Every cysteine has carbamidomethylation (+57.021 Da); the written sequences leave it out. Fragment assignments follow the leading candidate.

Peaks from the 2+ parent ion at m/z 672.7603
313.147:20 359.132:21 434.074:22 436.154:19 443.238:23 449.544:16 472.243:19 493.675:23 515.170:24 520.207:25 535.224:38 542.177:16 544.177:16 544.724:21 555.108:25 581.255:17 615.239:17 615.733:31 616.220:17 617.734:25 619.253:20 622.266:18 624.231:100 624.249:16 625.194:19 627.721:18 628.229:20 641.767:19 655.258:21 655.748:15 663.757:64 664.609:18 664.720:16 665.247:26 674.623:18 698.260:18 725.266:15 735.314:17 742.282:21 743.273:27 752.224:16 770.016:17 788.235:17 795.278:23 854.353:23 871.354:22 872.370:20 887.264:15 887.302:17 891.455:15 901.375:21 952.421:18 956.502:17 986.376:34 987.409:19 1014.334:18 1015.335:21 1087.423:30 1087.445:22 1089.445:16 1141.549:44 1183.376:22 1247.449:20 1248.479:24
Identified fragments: 359.132 -> b3, 535.224 -> y9-H2O++, 615.239 -> y10-H2O++, 615.733 -> y10-NH3++, 624.249 -> y10++, 663.757 -> precursor-H2O++, 725.266 -> b6, 854.353 -> y7-NH3, 1014.334 -> b8, 1015.335 -> b8 iso1, 1087.445 -> y9
Sequence: PCTDHNCEPSK
Match probability: 0.98
Modifications: only the fixed ones | Theoretical neutral mass: 1343.5234 Da | Share of listed intensity explained: 20% | Bonds covered: 5 of 10 | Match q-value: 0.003

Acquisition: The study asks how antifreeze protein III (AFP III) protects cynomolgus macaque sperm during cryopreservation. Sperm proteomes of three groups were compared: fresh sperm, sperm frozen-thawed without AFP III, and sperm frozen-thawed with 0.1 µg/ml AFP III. Proteins were subjected to digestion with trypsin. These spectra were measured on timsTOF Pro.